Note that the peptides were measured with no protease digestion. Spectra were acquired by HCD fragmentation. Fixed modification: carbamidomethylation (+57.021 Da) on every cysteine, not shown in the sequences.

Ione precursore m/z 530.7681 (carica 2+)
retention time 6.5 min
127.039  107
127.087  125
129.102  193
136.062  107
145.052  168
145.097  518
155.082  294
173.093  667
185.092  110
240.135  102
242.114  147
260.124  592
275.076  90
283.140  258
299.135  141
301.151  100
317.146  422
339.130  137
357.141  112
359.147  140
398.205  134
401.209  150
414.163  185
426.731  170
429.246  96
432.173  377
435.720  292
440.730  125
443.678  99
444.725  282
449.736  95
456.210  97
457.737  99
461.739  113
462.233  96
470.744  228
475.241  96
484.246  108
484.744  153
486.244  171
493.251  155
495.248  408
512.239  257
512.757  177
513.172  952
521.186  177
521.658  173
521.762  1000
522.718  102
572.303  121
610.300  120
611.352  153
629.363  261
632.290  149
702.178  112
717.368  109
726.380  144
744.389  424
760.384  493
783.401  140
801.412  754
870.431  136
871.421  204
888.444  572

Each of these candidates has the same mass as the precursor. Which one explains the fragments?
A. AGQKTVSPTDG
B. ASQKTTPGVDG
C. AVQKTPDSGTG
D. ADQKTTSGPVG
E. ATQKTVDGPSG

Result: E, ATQKTVDGPSG. The counts of b and y ions that match are 2 for A, 2 for B, 2 for C, 2 for D and 17 for E.

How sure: 99%
Peaks accounted for: [(145.097, "a2"), (155.082, "b2-18"), (173.093, "b2"), (185.092, "int PS"), (242.114, "y3-18"), (260.124, "y3"), (283.140, "b3-18"), (299.135, "y4-18"), (301.151, "b3"), (317.146, "y4"), (357.141, "int DGPS"), (401.209, "b8^2+"), (414.163, "y5-18"), (429.246, "b4"), (432.173, "y5"), (435.720, "y9-18^2+"), (440.730, "b9-18^2+"), (444.725, "y9^2+"), (449.736, "b9^2+"), (484.246, "b10-18^2+"), (486.244, "y10-18^2+"), (493.251, "b10^2+"), (495.248, "y10^2+"), (521.762, "precursor-18^2+"), (611.352, "b6-18"), (629.363, "b6"), (632.290, "y7"), (726.380, "b7-18"), (744.389, "b7"), (760.384, "y8"), (783.401, "b8-18"), (801.412, "b8"), (870.431, "y9-18"), (871.421, "y9-17"), (888.444, "y9")]